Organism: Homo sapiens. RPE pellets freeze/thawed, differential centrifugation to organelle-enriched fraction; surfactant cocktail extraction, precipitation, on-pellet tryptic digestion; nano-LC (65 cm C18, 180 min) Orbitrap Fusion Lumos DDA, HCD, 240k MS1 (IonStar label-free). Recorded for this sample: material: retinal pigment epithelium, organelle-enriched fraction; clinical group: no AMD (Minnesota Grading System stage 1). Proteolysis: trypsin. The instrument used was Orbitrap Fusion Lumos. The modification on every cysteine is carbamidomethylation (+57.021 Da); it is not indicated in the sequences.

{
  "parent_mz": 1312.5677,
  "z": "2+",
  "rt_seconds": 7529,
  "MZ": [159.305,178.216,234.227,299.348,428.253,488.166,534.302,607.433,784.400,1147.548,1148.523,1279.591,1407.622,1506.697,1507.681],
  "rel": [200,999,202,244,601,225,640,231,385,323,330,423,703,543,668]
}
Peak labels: 1407.622 (y11), 534.302 (y4), 1506.697 (y12), 784.400 (y6), 1147.548 (y9), 488.166 (internal EDNE)
Candidates:
1) SSLEDNEDDIVEMSEFSYPVYR	about even
Neutral mass: 2623.121 Da